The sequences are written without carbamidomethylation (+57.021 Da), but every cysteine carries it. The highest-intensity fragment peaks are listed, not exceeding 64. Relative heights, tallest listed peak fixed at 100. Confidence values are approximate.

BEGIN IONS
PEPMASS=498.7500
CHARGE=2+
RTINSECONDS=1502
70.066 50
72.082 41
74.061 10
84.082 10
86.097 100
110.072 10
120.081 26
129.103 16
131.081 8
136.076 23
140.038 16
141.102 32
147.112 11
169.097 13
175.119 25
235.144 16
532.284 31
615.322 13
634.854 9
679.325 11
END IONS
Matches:
#1 GFIM[Oxidation]GATAGR, probability 90%
Precursor error: -0.4 ppm; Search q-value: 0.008; Residues the ladder does not order: G1-I3, G5-G9
Fragment ions: imm(T) (74.061) | imm(L/I) (86.097) | imm(F) (120.081) | y1 (175.119) | y6 (532.284) | y7-CH4SO (615.322) | y7 (679.325)

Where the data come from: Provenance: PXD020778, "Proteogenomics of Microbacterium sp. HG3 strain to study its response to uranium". Source species: Microbacterium sp. Recorded for this sample: strain: HG3. Digest: trypsin. Instrument: Q Exactive HF.